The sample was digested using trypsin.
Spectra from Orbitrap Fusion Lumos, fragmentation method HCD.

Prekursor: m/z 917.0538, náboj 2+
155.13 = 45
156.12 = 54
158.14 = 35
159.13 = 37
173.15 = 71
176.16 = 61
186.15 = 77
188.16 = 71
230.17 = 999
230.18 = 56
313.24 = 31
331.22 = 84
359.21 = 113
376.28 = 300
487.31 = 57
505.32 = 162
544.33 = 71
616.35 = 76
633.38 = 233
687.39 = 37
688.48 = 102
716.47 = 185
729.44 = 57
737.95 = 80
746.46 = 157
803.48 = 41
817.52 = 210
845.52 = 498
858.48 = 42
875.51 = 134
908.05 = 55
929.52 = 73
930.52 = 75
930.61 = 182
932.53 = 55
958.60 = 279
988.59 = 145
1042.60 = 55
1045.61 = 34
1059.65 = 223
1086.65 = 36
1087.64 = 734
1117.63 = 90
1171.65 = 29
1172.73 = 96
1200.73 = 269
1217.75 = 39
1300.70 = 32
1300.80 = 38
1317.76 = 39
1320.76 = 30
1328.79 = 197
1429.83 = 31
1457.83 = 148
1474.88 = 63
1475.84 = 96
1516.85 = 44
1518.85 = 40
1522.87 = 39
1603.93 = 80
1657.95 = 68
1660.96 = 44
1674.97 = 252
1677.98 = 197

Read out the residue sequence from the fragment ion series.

The uncharged mass of the precursor at m/z 917.0538 (2+) is 1832.093 Da.

y ions: C-terminus first, starting mass water plus a proton (19.018):
y1 376.28: +357.26 = K(+229.16)
y2 505.32: +129.04 = E
y3 633.38: +128.06 = Q
y4 746.46: +113.08 = L/I
y5 875.51: +129.05 = E
y6 988.59: +113.08 = L/I
y7 1117.63: +129.04 = E
Mass difference, last y ion to MH+: 715.47 = perhaps E + K(+229.16), after taking off the terminal +229.16 (order unknown)

From the N-terminus, the b series, with one proton (1.007) as its origin:
b1 359.21: +358.20 = E with the terminal +229.16
b2 716.47: +357.26 = K(+229.16)
b3 845.52: +129.05 = E
b4 958.60: +113.08 = L/I
b5 1087.64: +129.04 = E
b6 1200.73: +113.09 = L/I
b7 1328.79: +128.06 = Q
b8 1457.83: +129.04 = E
Delta mass, final b ion to full peptide (MH+ minus water): 357.26 = K(+229.16)

Record: peptide [TMT6plex]-EK[TMT6plex]EIEIQEK[TMT6plex], matched; mass 1832.086 Da, calculated. The mass differences alone cannot distinguish L from I.

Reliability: firm, 99%
Interpreted peaks:
ion	m/z
whole tag	230.17
a1	331.22
b1	359.21
y1	376.28
y2-H2O	487.31
y2	505.32
b5++	544.33
y3-NH3	616.35
y3	633.38
a2	688.48
b2	716.47
y4-NH3	729.44
y8++	737.95
y4	746.46
a3	817.52
b3	845.52
y5-NH3	858.48
y5	875.51
prec-H2O++	908.05
a4	930.61
b4	958.60
y6	988.59
a5	1059.65
b5	1087.64
y7	1117.63
a6	1172.73
b6	1200.73
a7	1300.80
b7	1328.79
a8	1429.83
b8	1457.83